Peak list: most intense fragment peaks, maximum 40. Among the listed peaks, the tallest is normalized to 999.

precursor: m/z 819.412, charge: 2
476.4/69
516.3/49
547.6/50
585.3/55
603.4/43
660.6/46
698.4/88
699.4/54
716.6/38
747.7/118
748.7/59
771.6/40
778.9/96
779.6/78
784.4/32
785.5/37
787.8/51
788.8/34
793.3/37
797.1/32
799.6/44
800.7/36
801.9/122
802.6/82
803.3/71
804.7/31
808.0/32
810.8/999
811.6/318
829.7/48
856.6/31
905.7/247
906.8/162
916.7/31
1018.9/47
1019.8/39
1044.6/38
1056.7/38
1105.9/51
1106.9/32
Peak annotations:
810.8  p-H2O²⁺
905.7  y_9
906.8  y_9 13C
747.7  y_7
802.6  b_7-H2O
476.4  y_4
748.7  y_7 13C
1105.9  y_11
547.6  y_5
516.3  b_4-NH3
1018.9  y_10
660.6  y_6
603.4  b_5-NH3
716.6  b_6-NH3
1106.9  y_11 13C
Suggested sequence: QQM[+15.9949]ESISASLASLTR (very high, 99%)
Modifications: oxidation on M3
Elemental formula: C66H116N20O26S
Explained intensity: 58%
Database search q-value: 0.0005

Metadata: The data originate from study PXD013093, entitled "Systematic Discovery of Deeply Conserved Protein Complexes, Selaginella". The origin of the sample is Selaginella moellendorffii. Sample conditions: run type: fraction series; material: green tissue; extract: native protein extract, size exclusion chromatography; fraction: SEC fraction 05. Digestion: trypsin. These spectra were measured on Orbitrap Fusion Lumos. Fragments were measured at unit resolution, so match them within 0.5 m/z.